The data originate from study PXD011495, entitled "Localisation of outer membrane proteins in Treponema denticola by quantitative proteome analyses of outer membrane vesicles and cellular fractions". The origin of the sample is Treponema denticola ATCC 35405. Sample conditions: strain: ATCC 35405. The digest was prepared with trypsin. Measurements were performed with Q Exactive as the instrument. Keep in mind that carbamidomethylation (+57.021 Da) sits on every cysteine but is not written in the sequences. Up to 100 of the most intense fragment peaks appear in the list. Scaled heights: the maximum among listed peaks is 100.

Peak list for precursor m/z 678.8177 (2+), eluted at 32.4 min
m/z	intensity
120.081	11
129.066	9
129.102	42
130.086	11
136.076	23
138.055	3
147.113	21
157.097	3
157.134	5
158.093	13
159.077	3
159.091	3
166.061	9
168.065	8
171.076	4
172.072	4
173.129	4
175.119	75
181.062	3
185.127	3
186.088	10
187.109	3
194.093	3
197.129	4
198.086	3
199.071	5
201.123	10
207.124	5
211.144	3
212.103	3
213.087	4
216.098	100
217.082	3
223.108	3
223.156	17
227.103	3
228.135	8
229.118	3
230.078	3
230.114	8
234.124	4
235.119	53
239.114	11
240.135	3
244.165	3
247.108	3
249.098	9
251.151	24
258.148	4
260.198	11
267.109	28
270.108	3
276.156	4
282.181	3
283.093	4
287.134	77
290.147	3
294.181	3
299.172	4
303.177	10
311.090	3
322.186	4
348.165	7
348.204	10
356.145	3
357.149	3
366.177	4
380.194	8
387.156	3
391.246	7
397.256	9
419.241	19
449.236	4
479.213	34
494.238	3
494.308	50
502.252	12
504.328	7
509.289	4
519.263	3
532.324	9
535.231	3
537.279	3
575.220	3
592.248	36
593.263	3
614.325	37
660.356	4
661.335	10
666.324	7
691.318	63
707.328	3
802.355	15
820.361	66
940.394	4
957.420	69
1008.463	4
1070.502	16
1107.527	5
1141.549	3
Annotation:
175.119 y1
290.147 y2
535.231 y4
592.248 y5
691.318 y6
820.361 y7
957.420 y8
479.213 y8 2+
1070.502 y9
1141.549 y10
216.098 b2
287.134 b3
537.279 b5
666.324 b6
158.093 y1-NH3
387.156 y3-NH3
575.220 y5-NH3
802.355 y7-H2O
940.394 y8-NH3
198.086 b2-H2O
199.071 b2-NH3
270.108 b3-NH3
519.263 b5-H2O
129.102 internal VG-CO
157.097 internal VG
157.134 internal AL-CO
185.127 internal AL
186.088 internal NA
201.123 internal EV-CO
223.156 internal LH-CO
229.118 internal EV
230.078 internal ND
239.114 internal HE-CO
249.098 internal HE-H2O
251.151 internal LH
267.109 internal HE
299.172 internal NAL
322.186 internal ALH
348.165 internal HEV-H2O
366.177 internal HEV
380.194 internal LHE
Best candidate: TNALHEVGMNDR (99%)
Mods: none
Molecular formula: C54H89N19O20S
Calculated monoisotopic mass: 1355.6252 Da
Precursor mass error: -3.2 ppm
Cleavages seen: 9 of 11
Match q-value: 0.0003
Protein: Bifunctional protein FolD (folD, Q73RS2)
Order taken from the database: T1-N2, M9-N10